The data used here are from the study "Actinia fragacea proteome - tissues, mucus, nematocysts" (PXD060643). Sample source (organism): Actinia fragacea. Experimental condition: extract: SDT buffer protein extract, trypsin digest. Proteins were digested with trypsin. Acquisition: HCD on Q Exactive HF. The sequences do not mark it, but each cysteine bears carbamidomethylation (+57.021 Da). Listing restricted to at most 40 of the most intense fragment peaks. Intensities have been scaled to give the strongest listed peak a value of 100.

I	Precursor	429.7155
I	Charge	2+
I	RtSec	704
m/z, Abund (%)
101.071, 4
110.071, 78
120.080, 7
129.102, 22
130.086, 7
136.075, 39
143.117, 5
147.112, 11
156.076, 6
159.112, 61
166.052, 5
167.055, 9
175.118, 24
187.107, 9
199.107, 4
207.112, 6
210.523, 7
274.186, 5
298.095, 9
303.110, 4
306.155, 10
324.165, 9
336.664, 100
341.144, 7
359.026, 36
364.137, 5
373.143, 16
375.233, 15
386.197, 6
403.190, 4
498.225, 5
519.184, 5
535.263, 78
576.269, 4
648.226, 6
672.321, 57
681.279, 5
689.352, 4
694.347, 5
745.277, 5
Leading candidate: SVHCTVR (confidence 0.99)
Modifications: only the fixed ones | Share of listed intensity explained: 65% | Cleavages seen: 6 of 6 | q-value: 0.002 | Observed mass: 857.416 Da | Peptide ends: one end was not made by the enzyme
Marked peaks: 175.12 (y1); 274.19 (y2); 375.23 (y3); 535.26 (y4); 672.32 (y5); 336.66 (y5²⁺); 386.20 (y6²⁺); 187.11 (b2); 324.17 (b3); 306.16 (b3-H2O); 159.11 (a2); 298.10 (internal HC); 110.07 (immonium H)